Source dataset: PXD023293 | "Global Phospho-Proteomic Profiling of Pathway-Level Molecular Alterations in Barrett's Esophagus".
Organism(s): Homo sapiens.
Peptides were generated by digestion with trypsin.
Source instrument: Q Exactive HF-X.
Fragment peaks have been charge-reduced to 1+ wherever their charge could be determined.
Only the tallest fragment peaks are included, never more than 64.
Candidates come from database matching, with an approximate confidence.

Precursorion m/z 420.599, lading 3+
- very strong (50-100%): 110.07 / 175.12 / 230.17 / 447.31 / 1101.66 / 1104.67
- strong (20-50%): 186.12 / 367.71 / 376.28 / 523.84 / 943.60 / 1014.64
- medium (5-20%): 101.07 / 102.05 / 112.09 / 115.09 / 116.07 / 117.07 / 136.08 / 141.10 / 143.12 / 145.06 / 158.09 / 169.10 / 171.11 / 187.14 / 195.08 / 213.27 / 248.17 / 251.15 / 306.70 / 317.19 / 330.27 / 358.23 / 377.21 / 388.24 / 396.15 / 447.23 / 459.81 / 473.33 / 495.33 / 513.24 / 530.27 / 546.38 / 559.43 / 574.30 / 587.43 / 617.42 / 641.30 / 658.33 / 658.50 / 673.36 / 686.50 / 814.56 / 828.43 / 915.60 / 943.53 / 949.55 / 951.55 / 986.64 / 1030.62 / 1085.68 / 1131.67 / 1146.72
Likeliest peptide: (+229.16)-K(+229.16)VQEAAR (near certain)
PTMs: a TMT 6/10/11-plex tag on the N-terminus and a TMT 6/10/11-plex tag on K1; Bond coverage: 6 of 6; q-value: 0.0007; Species: Homo sapiens; Measured neutral mass: 1258.775 Da; Stretches of unproven order: none
Ion assignments: Q immonium (101.07); E immonium (102.05); R-NH3 immonium (112.09); y1-NH3 (158.09); y1 (175.12); intact tag (230.17); y3 (317.19); a1 (559.43); y5 (574.30); b1 (587.43); a2 (658.50); y6 (673.36); b2 (686.50); b3 (814.56); a4 (915.60); b4 (943.60); a5 (986.64); b5 (1014.64); b6 (1085.68)